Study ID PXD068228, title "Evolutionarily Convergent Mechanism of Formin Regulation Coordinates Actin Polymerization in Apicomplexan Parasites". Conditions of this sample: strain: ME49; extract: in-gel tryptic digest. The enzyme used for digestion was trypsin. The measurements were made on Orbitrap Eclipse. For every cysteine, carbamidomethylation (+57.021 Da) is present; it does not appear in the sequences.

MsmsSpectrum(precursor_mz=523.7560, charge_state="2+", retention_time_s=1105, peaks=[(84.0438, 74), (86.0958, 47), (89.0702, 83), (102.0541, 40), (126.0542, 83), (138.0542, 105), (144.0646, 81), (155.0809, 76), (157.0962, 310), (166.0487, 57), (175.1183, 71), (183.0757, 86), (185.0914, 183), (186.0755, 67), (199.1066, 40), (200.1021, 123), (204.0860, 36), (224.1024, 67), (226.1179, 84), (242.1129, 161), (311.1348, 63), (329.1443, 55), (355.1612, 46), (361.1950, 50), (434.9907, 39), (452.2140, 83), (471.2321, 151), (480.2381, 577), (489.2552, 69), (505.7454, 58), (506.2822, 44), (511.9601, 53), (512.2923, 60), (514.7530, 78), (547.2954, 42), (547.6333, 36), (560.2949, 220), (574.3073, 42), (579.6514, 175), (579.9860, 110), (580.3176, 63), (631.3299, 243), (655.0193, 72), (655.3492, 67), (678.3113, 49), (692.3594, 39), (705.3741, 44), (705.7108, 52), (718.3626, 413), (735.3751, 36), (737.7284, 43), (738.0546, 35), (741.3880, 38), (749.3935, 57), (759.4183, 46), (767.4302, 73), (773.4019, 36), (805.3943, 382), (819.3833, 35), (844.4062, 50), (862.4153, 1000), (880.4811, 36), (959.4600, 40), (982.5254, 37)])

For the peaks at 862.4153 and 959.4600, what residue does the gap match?
Gap: 97.0447 | Match: proline (P) | Residue mass: 97.0528

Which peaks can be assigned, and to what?
175.1183	y1 +R
361.1950	y2 +W
489.2552	y3 +Q
560.2949	y4 +A
631.3299	y5 +A
718.3626	y6 +S
805.3943	y7 +S
862.4153	y8 +G
959.4600	y9 +P
480.2381	y9²⁺
185.0914	b2 +SP
242.1129	b3 +G
329.1443	b4 +S
844.4062	y8-H2O
471.2321	y9-H2O²⁺
224.1024	b3-H2O
311.1348	b4-H2O
157.0962	a2
514.7530	precursor-H2O²⁺
155.0809	internal-PG
200.1021	internal-AQ
84.0438	imm(Q-NH3)

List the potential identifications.
1. SPGSSAAQWR, probability 99%

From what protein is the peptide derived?
Uncharacterized protein (TGME49_275650, S8GTL7), residues 367 to 376.

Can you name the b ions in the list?
b2, b3 and b4.